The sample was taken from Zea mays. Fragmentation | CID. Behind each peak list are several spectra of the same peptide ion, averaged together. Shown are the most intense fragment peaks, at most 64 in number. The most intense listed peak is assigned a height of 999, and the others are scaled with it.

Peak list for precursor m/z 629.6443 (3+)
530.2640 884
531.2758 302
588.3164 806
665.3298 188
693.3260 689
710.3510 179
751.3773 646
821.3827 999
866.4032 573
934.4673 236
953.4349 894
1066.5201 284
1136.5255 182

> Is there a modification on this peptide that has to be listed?
None to report.

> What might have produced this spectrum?
RFPEYQLSDYGGWLR
Posterior probability: 0.99

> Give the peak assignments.
b4 = 530.2640 | b4 M+1 = 531.2758 | y5 = 588.3164 | a5 = 665.3298 | b5 = 693.3260 | y6 = 751.3773 | b6 = 821.3827 | y7 = 866.4032 | b7 = 934.4673 | y8 = 953.4349 | y9 = 1066.5201 | b9 = 1136.5255

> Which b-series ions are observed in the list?
b4, b5, b6, b7 and b9.

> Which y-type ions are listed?
y5, y6, y7, y8 and y9.